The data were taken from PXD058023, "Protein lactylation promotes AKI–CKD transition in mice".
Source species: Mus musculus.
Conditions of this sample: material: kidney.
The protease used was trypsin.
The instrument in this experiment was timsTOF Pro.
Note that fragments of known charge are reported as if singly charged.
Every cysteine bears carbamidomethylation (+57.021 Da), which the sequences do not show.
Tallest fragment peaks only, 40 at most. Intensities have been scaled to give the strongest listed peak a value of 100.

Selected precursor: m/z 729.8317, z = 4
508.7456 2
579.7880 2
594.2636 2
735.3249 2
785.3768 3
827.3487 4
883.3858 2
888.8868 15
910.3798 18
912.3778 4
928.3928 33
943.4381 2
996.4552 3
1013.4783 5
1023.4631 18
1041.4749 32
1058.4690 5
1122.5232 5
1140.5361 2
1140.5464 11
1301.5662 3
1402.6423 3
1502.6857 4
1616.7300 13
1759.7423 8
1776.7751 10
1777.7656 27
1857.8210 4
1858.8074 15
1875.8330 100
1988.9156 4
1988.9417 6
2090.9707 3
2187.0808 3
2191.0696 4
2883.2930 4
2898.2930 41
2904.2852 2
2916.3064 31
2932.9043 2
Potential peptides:
* FNAHGDANTIVCNTK(hib)EDGTWGTEHR (40%)
Assigned peaks:
- 594.2636: y10++
- 785.3768: y6
- 827.3487: b8
- 888.8868: y14++
- 910.3798: b9-H2O
- 928.3928: b9
- 943.4381: y8
- 1013.4783: a10
- 1023.4631: b10-H2O
- 1041.4749: b10
- 1058.4690: y9
- 1122.5232: b11-H2O
- 1140.5464: b11
- 1502.6857: y12
- 1616.7300: y13
- 1759.7423: y14-NH3
- 1776.7751: y14
- 1857.8210: y15-H2O
- 1875.8330: y15
- 1988.9156: y16
- 2916.3064: prec